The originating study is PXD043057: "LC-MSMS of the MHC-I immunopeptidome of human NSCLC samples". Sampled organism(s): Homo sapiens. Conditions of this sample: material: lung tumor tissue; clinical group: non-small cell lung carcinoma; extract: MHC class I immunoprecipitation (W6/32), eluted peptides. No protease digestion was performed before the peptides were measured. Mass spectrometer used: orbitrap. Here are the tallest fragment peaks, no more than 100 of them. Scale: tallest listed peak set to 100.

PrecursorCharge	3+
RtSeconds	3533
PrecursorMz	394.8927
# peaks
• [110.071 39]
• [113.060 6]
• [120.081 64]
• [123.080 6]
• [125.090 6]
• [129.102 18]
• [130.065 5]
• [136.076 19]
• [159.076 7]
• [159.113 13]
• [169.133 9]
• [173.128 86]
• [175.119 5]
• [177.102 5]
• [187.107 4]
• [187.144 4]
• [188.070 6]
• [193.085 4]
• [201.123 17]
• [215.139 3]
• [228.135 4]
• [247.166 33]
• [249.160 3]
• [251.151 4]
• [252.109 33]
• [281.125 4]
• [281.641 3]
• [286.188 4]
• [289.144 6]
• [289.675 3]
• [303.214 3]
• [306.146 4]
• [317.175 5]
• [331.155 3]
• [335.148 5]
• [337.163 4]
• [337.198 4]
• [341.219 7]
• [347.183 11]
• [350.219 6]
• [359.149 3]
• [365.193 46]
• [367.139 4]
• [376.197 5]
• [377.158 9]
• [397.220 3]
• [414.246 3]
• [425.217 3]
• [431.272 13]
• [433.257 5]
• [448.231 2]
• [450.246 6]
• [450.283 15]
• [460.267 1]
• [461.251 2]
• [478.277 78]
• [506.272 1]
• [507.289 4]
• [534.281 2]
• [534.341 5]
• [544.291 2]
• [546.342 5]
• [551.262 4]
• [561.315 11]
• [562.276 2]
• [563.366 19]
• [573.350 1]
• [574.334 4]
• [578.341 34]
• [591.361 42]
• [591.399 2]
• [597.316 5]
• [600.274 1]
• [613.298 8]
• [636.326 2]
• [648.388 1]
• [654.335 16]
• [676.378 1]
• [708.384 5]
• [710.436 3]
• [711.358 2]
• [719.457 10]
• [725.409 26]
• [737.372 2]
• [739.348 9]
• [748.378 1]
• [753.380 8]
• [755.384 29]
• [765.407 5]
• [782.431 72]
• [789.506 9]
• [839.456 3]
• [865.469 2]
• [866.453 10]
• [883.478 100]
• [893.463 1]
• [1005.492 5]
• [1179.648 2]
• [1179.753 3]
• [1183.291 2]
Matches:
  VSITGFFQRK	near certain, 99%
Modified residues: none | Chemical formula: C55H87N15O14 | Monoisotopic mass: 1181.6557 Da | Explained intensity: 34% | Protein match: DNA polymerase delta subunit 3 (POLD3, Q15054) | Protein positions: 457-466 | Measured neutral mass: 1181.656 Da
Identified fragments: 120.08 [F immonium]; 129.10 [y1-H2O]; 159.11 [a2]; 187.11 [b2]; 286.19 [y2-NH3]; 289.68 [y4 2+]; 303.21 [y2]; 306.15 [internal TGF]; 414.25 [y3-NH3]; 431.27 [y3]; 561.32 [y4-NH3]; 578.34 [y4]; 708.38 [y5-NH3]; 725.41 [y5]; 765.41 [y6-NH3]; 782.43 [y6]; 865.47 [y7-H2O]; 866.45 [y7-NH3]; 883.48 [y7]